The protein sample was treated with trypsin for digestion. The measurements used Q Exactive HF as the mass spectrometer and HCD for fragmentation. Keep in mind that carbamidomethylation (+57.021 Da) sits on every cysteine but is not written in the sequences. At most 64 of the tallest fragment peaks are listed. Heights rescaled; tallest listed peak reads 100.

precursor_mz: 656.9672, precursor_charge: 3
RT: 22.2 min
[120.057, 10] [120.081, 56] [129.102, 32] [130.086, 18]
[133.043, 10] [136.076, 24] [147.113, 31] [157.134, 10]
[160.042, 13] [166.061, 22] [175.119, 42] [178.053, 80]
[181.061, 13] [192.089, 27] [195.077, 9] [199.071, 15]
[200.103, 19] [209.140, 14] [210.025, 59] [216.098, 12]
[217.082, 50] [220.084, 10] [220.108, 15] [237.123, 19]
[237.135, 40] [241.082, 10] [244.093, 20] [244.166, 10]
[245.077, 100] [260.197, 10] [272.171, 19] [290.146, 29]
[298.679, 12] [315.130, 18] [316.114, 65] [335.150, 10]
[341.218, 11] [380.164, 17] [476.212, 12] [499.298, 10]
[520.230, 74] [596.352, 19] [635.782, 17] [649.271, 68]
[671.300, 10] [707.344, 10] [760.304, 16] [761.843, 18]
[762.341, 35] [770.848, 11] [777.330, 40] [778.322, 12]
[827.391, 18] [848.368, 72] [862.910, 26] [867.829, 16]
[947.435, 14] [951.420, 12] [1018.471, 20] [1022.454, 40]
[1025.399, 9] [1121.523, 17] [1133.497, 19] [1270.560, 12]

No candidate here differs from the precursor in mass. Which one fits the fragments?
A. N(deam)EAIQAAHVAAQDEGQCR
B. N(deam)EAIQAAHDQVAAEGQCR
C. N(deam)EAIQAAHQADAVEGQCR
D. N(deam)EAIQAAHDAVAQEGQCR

N(deam)EAIQAAHDAVAQEGQCR, labeled D. A count of matched b and y ions gives 13 for A, 16 for B, 13 for C and 21 for D.

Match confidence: good, 95%
Assignments:
ion	m/z
imm. C(cam)	133.043
y1	175.119
internal QA	200.103
a2	217.082
b2	245.077
internal QEG	315.130
b3	316.114
y2	335.150
y6-18^2+	380.164
b9^2+	476.212
y4	520.230
y11^2+	635.782
y5	649.271
y12^2+	671.300
y6-17	760.304
y14-18^2+	761.843
y14-17^2+	762.341
y14^2+	770.848
y6	777.330
y15^2+	827.391
y7	848.368
y16^2+	862.910
y8	947.435
b9	951.420
y9	1018.471
b10	1022.454
b11	1121.523
y10	1133.497
y11	1270.560